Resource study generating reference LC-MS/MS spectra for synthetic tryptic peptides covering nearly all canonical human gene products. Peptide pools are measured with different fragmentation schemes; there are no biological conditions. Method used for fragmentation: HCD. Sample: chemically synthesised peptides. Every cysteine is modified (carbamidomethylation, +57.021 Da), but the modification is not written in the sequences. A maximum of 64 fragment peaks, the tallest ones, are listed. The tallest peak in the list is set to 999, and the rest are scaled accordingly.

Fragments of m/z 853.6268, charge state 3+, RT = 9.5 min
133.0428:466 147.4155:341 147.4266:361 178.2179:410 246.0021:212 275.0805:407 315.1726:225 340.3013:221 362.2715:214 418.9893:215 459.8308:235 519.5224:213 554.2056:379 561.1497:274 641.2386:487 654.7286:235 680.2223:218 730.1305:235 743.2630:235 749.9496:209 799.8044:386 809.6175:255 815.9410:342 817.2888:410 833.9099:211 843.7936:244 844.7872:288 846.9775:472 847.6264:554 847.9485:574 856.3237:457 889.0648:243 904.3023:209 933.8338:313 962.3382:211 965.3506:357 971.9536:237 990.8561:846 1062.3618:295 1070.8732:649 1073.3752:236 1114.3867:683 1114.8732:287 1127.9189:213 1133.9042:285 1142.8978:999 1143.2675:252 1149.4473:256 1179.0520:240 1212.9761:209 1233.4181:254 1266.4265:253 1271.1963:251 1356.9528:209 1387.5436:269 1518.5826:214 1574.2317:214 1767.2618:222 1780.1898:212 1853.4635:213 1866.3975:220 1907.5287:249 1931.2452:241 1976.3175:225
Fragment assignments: 1142.8978 (y22^2), 990.8561 (y19^2), 1114.3867 (y21^2), 1070.8732 (y20^2), 847.9485 (prec-NH3^3), 847.6264 (prec-H2O^3), 641.2386 (y5), 133.0428 (immonium C(cam)), 856.3237 (y7), 275.0805 (b3), 554.2056 (y4), 965.3506 (b11), 933.8338 (y17^2), 1062.3618 (y20-NH3^2), 1133.9042 (y22-H2O^2), 561.1497 (b6-H2O), 1233.4181 (y10), 1073.3752 (y9), 654.7286 (b15-H2O^2), 680.2223 (y12-H2O^2), 962.3382 (y18^2)
Peptide candidates:
1) GGCGSCGGSKGGCGSCGCSQSSCCK | high
Modifications: only the fixed ones; Monoisotopic mass: 2557.8590 Da; Error: -0.1 ppm; Intensity explained: 45%; Backbone bonds with an ion: 12 of 24; Measured neutral mass: 2557.859 Da